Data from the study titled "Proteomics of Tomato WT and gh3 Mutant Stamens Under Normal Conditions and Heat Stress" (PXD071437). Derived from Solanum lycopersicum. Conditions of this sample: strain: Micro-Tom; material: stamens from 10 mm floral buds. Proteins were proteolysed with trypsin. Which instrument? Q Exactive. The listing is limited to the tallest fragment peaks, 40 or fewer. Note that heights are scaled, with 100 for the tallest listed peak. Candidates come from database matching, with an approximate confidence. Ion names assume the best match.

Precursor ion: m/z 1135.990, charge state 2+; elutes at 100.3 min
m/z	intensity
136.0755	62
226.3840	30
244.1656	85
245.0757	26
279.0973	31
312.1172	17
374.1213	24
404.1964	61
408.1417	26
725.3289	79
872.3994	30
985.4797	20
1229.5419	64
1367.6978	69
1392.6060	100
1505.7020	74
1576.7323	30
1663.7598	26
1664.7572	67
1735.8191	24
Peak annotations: 136.0755 [imm(Y)] | 244.1656 [y_2] | 245.0757 [internal DE] | 279.0973 [b_2] | 374.1213 [internal DEE] | 404.1964 [y_3] | 408.1417 [b_3] | 725.3289 [y_6] | 872.3994 [y_7] | 985.4797 [y_8] | 1229.5419 [y_10] | 1392.6060 [y_11] | 1505.7020 [y_12] | 1576.7323 [y_13] | 1663.7598 [y_14]
Peptide: YDEEASALYDELFSYAC(cam)PK, probability 0.99
Modified residues: carbamidomethylation on C17
Formula: C102H143N21O36S
Calculated mass: 2269.9725 Da
Share of listed intensity explained: 78%
Cleavages seen: 12 of 18
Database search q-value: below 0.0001
Observed mass: 2269.965 Da
Residues the ladder does not order: Y1-D2, E4-A5, D10-E11, S14-A16, P18-K19